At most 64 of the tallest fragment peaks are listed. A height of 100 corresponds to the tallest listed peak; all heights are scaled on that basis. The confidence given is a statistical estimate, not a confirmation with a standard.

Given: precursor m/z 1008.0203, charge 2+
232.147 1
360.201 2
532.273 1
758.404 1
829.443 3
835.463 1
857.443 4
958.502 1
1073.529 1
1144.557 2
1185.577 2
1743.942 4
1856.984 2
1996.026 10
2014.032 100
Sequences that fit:
1) ASLGTLNTLADTPDSVVQGR | fairly confident
Molecular formula: C84H143N25O32 | Monoisotopic mass: 2014.0331 Da | Precursor error: -3.5 ppm | Backbone bonds with an ion: 6 of 19 | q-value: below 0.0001 | From protein: Beta-1,4 N-acetylgalactosaminyltransferase (B4GALNT2, A0A3Q1NNN5) | Observed mass: 2014.026 Da | Order not fixed by the main ion series: A1-S2, L3-T8, T12-V17, Q18-R20
Labelled peaks: y11 (1144.557); y3 (360.201); y18 (1856.984); y9 (958.502); b8 (758.404); y10 (1073.529)

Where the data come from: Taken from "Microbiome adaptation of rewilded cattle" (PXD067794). Sample origin: Bos taurus. Experimental condition: material: feces; setting: rewilded free-ranging herd, forest and coastal foraging; extract: microbial cell protein, in-gel tryptic digest. Cleavage enzyme: trypsin. Tandem mass spectra were obtained on timsTOF Pro.